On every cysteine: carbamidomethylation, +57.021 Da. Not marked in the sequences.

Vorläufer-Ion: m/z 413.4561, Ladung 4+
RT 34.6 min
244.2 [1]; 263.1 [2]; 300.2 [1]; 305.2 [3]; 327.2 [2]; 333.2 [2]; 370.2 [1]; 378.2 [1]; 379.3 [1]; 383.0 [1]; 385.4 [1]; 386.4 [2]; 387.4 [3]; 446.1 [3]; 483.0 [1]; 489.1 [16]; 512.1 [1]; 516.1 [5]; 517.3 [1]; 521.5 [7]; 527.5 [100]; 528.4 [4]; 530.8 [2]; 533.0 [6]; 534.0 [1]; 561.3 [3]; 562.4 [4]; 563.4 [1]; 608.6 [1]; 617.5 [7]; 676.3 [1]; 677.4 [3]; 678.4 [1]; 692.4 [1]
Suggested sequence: AN[Deamidated]ERDYKPEEISAK
Probability: 80%
Competing matches: something unlisted (prob. 20%)
Fragment matches: 527.5 (y13 3+), 489.1 (y12 3+), 617.5 (b10 2+), 533.0 (y9 2+), 305.2 (y3), 387.4 (y7 2+), 446.1 (y11 3+)

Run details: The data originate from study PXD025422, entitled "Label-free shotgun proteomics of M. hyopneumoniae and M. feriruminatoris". The study's record names Mesomycoplasma hyopneumoniae 232 and Mycoplasma feriruminatoris. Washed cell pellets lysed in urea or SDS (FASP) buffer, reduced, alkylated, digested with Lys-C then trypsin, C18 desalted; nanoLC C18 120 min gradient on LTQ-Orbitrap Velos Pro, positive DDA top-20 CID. The sample: strain: 232; material: cells; medium: Hayflick medium without glucose with 0.5% sodium pyruvate; time: 48 h growth. The peptides result from digestion with trypsin. Acquired on LTQ Orbitrap Velos with CID. The fragment scans are low resolution (about ±0.5 m/z).